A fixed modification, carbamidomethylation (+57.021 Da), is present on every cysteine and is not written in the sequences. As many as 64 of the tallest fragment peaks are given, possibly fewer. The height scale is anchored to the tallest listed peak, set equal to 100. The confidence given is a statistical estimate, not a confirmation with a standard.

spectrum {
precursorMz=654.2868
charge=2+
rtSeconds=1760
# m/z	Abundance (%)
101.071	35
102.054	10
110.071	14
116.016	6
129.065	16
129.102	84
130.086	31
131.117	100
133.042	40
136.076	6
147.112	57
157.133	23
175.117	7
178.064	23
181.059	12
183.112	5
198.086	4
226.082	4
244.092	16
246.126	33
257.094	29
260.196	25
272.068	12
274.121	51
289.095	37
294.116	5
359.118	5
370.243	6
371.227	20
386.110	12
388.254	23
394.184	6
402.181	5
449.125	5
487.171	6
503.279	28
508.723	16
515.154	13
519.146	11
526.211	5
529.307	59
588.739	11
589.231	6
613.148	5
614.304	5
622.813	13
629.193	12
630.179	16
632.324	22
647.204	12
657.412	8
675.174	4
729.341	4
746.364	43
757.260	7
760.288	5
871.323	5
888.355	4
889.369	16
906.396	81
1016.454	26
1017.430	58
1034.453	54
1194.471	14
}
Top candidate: LCQCNDEQLK
Certainty: secure
Formula: C51H86N16O20S2 | Calculated monoisotopic mass: 1306.5646 Da | Mass error: -4.2 ppm | Explained intensity: 59% | Cleavages seen: 7 of 9 | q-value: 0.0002 | Source protein: Gasdermin pore forming domain-containing protein (MEDL_1175, A0A8S3PQT0) | Location: 411-420 | Species: Mytilus edulis
Ion assignments:
mz,ion
129.102,y1-H2O
906.396,y7
1017.430,y8-NH3
147.112,y1
1034.453,y8
274.121,b2
746.364,y6
133.042,immonium C(cam)
289.095,int CQ
101.071,immonium Q
246.126,a2
130.086,y1-NH3
260.196,y2
388.254,y3
632.324,y5
371.227,y3-NH3
508.723,y8-H2O++
889.369,y7-NH3
519.146,int CNDE
588.739,y9-H2O++
102.054,immonium E
370.243,y3-H2O
589.231,y9-NH3++
359.118,int NDE
449.125,int CQC
402.181,b3
729.341,y6-NH3

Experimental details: Sample source (organism): Mytilus edulis. The sample: material: digestive gland mitochondria; extract: phosphoprotein enrichment; treatment: normoxic control. Protease for the digest: trypsin. The instrument was Q Exactive.